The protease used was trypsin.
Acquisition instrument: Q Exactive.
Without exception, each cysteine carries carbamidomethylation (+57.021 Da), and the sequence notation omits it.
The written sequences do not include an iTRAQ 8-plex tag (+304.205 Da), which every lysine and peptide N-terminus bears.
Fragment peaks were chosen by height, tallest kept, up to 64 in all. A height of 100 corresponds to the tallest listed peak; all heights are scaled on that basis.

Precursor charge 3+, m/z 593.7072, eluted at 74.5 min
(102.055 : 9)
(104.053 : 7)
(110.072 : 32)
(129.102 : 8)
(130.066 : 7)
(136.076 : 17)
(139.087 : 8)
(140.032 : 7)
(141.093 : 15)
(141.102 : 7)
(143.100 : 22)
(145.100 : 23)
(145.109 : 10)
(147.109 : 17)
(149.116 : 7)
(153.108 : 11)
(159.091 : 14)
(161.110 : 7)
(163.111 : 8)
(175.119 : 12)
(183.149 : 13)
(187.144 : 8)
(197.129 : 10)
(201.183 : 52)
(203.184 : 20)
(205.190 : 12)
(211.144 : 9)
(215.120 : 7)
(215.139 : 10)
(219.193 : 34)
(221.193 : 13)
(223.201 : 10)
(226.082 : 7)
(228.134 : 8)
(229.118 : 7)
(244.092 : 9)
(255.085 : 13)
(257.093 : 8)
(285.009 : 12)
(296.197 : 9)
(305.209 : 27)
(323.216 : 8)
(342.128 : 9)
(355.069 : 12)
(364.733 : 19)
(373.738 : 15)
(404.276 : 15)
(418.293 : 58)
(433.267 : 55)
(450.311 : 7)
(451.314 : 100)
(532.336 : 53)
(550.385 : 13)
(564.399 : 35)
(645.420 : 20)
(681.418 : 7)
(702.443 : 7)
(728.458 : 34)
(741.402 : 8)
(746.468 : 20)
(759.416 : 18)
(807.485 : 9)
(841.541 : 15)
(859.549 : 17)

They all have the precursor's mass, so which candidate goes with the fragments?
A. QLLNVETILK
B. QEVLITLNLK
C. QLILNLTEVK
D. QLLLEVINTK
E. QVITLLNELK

E. In terms of matched b and y ions, the counts are 3 for A, 3 for B, 3 for C, 2 for D and 8 for E.

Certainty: near certain
Matched peaks: 102.055 is Imm-E, 305.209 is cleaved tag, 433.267 is b1, 451.314 is y1, 532.336 is b2, 564.399 is y2, 645.420 is b3, 728.458 is b4-H2O, 746.468 is b4, 807.485 is y4, 841.541 is b5-H2O, 859.549 is b5